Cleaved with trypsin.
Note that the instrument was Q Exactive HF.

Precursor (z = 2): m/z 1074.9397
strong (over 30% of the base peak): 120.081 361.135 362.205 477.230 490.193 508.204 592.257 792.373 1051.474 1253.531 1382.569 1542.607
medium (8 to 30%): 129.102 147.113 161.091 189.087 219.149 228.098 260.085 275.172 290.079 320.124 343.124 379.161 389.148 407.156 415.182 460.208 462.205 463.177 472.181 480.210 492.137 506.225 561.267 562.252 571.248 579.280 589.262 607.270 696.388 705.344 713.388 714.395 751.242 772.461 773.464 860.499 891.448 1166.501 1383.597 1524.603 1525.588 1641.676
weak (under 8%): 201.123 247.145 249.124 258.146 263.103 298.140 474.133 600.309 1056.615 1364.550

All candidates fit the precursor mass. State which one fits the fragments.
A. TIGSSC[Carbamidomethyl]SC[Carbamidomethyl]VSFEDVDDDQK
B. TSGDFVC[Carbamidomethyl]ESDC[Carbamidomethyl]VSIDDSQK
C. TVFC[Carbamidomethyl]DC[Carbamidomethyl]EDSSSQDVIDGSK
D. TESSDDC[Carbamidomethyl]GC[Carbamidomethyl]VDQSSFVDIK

Option B, TSGDFVC[Carbamidomethyl]ESDC[Carbamidomethyl]VSIDDSQK. Ion matches (b and y): 2 for A, 18 for B, 3 for C and 1 for D.

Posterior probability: 99%
Annotation:
147.113  y1
275.172  y2
362.205  y3
477.230  y4
592.257  y5
705.344  y6
792.373  y7
891.448  y8
1051.474  y9
1166.501  y10
1253.531  y11
1382.569  y12
1542.607  y13
1641.676  y14
189.087  b2
361.135  b4
508.204  b5
607.270  b6
129.102  y1-H2O
258.146  y2-NH3
460.208  y4-NH3
1524.603  y13-H2O
1525.588  y13-NH3
228.098  b3-H2O
343.124  b4-H2O
490.193  b5-H2O
589.262  b6-H2O
161.091  a2
480.210  a5
579.280  a6
201.123  internal-SI
219.149  internal-FV-CO
247.145  internal-FV
263.103  internal-DF
290.079  internal-C[Carbamidomethyl]E
320.124  internal-GDF
389.148  internal-VC[Carbamidomethyl]E
407.156  internal-SGDF
492.137  internal-C[Carbamidomethyl]ESD
120.081  Imm-F